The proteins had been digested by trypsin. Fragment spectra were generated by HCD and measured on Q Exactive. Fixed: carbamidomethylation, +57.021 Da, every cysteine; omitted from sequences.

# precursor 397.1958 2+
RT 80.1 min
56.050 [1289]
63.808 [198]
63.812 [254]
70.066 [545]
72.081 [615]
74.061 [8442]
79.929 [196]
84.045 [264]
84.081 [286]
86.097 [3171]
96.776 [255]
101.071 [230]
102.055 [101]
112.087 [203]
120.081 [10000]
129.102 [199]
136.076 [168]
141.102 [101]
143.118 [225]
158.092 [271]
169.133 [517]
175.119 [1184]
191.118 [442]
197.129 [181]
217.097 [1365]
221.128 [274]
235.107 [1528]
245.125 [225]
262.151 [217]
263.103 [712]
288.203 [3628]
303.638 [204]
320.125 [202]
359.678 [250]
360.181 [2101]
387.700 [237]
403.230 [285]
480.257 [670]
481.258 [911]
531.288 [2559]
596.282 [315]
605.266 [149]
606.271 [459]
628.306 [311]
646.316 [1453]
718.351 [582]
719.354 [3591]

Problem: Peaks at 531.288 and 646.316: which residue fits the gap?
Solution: The two peaks differ by 115.028; this matches aspartate (D), residue mass 115.027.

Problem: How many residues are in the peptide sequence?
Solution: The peptide has 7 residues.

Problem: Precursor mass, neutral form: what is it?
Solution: M = (m/z − 1.00728) × 2 = 792.377 Da.

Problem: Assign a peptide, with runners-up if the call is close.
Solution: FDGADLR
How sure: 0.99

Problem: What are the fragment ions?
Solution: 86.10 [immonium L/I]; 112.09 [immonium R-17]; 120.08 [immonium F]; 158.09 [y1-17]; 175.12 [y1]; 235.11 [a2]; 263.10 [b2]; 288.20 [y2]; 320.13 [b3]; 403.23 [y3]; 531.29 [y5]; 628.31 [y6-18]; 646.32 [y6]

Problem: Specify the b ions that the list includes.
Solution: b2 and b3.

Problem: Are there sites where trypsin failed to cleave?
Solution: Zero missed sites.

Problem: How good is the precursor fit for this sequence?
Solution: Theory gives m/z 397.1956; the error is then +0.5 ppm.

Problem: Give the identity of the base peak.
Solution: m/z 120.081: immonium F, the immonium ion of phenylalanine.